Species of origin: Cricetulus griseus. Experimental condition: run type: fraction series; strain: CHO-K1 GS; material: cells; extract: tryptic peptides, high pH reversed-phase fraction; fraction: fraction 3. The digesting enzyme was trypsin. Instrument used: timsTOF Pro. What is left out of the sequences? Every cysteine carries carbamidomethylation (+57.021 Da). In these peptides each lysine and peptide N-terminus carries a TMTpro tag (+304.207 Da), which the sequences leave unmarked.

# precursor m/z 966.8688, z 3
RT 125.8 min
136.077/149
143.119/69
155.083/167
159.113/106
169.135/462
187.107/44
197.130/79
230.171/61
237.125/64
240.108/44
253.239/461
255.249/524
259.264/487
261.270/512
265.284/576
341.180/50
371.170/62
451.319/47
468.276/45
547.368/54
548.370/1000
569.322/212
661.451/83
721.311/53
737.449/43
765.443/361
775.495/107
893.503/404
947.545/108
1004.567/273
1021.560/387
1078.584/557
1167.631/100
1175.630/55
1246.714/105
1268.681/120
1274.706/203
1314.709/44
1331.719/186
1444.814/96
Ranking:
#1 YTPVQQGPVGISVTYGGDNIPK (99%)
PTMs: only the fixed ones | Mass error: +2.1 ppm | Explained intensity: 56% | Bond coverage: 18 of 21
What each peak is: 451.319 [y1], 548.370 [y2], 661.451 [y3], 775.495 [y4], 947.545 [y6], 1004.567 [y7], 1167.631 [y8], 1268.681 [y9], 468.276 [b1], 569.322 [b2], 765.443 [b4], 893.503 [b5], 1021.560 [b6], 1078.584 [b7], 1175.630 [b8], 1274.706 [b9], 1331.719 [b10], 1444.814 [b11], 1314.709 [b10-NH3], 737.449 [a4], 1246.714 [a9], 159.113 [internal SV-CO], 187.107 [internal SV], 136.077 [Y immonium]